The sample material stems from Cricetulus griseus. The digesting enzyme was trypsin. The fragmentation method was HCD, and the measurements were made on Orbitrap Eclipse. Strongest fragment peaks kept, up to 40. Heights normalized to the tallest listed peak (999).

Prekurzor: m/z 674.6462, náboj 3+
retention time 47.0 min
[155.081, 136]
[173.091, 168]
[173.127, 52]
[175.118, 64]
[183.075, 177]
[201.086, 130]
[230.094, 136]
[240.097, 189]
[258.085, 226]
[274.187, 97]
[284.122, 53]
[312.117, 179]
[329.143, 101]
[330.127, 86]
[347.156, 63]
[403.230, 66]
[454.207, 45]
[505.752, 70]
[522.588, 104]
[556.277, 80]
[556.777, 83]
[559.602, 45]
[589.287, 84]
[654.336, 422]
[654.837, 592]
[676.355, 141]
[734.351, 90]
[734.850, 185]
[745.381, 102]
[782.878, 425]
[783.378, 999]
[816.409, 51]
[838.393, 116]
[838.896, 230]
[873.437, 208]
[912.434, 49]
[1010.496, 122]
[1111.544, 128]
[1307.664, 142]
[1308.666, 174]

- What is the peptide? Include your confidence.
  EAEQPC(cam)PVTHGAGVADEVR
Estimated confidence: 0.99

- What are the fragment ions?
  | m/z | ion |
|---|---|
| 173.091 | a2 |
| 175.118 | y1 |
| 183.075 | b2-H2O |
| 201.086 | b2 |
| 274.187 | y2 |
| 312.117 | b3-H2O |
| 329.143 | internal AEQ |
| 330.127 | b3 |
| 403.230 | y3 |
| 454.207 | internal PC(cam)PV |
| 505.752 | y10^2 |
| 556.277 | y11^2 |
| 556.777 | y11^2 M+1 |
| 589.287 | y5 |
| 654.336 | y13^2 |
| 654.837 | y13^2 M+1 |
| 734.351 | y14^2 |
| 745.381 | y7 |
| 782.878 | y15^2 |
| 838.393 | y16-NH3^2 |
| 838.896 | y16-NH3^2 M+1 |
| 873.437 | y9 |
| 1010.496 | y10 |
| 1111.544 | y11 |
| 1307.664 | y13 |
| 1308.666 | y13 M+1 |

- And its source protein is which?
  Opioid growth factor receptor (Ogfr, A0A8C2MI17), residues 405 to 423.

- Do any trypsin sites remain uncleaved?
  There are none.

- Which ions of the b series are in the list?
  b2 and b3.